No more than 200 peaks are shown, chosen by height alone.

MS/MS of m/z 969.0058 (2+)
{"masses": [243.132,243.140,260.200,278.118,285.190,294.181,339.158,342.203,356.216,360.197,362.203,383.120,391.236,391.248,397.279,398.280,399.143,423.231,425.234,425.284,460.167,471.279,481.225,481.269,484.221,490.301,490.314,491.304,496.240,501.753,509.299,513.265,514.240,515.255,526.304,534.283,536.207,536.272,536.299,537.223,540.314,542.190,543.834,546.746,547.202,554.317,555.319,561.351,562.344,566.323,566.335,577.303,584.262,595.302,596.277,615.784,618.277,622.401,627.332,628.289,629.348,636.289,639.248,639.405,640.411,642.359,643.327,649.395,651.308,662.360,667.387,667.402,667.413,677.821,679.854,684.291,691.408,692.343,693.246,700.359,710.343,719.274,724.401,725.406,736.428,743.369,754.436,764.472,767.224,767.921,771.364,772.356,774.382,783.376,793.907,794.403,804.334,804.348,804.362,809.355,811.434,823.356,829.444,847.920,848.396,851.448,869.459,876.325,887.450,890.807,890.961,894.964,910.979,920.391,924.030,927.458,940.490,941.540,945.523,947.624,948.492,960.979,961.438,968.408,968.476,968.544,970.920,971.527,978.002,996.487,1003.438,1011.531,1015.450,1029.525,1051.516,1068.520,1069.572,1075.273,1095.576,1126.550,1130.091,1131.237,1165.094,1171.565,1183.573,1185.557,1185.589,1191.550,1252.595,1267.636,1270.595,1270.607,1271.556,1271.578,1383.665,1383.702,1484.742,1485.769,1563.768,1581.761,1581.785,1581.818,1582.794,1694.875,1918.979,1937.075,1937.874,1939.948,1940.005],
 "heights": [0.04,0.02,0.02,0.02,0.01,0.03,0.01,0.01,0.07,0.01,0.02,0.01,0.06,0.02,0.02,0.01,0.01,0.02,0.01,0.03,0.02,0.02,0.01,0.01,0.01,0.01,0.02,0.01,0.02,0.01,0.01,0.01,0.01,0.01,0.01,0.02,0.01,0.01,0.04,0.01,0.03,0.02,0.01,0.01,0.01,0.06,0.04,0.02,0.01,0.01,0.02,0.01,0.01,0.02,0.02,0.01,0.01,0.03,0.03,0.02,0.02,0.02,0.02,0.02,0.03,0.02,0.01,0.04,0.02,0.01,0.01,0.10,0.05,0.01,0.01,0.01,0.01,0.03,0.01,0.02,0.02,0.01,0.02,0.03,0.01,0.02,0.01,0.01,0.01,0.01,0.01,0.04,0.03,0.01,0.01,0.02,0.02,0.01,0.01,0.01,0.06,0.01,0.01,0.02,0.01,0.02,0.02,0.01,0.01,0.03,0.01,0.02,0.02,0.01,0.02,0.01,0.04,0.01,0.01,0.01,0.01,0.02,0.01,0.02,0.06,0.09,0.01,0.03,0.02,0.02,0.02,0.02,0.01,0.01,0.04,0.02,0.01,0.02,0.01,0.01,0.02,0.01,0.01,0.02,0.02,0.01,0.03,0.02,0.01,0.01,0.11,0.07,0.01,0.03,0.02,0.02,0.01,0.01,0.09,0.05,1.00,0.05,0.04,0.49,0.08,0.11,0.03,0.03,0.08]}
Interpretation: LELPTISDQESYAVMLK
ID confidence: 99%
Modifications: none | Formula: C86H141N19O29S | Mass error: +5.5 ppm | Bond coverage: 14 of 16 | Observed mass: 1935.997 Da
Fragment matches: 243.132 [b2], 260.200 [y2], 356.216 [b3], 391.236 [y3], 460.167 [int. SDQE], 490.314 [y4], 536.299 [b5-H2O], 554.317 [b5], 555.319 [b5 M+1], 561.351 [y5], 639.405 [a6], 649.395 [b6-H2O], 667.402 [b6], 692.343 [y12^2+], 724.401 [y6], 736.428 [b7-H2O], 754.436 [b7], 794.403 [y7-NH3], 811.434 [y7], 847.920 [y15^2+], 851.448 [b8-H2O], 869.459 [b8], 940.490 [y8], 1051.516 [y9-NH3], 1068.520 [y9], 1126.550 [b10], 1183.573 [y10], 1252.595 [y11-H2O], 1270.595 [y11], 1383.665 [y12], 1484.742 [y13], 1563.768 [y14-H2O], 1581.785 [y14], 1582.794 [y14 M+1], 1694.875 [y15]

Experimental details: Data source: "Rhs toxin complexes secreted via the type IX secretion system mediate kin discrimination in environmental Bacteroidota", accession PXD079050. Sample species: Chryseobacterium nematophagum. Sample conditions: material: culture supernatant (secreted proteins); time: overnight culture; extract: TCA precipitation. Digest: trypsin. Data were collected on timsTOF HT.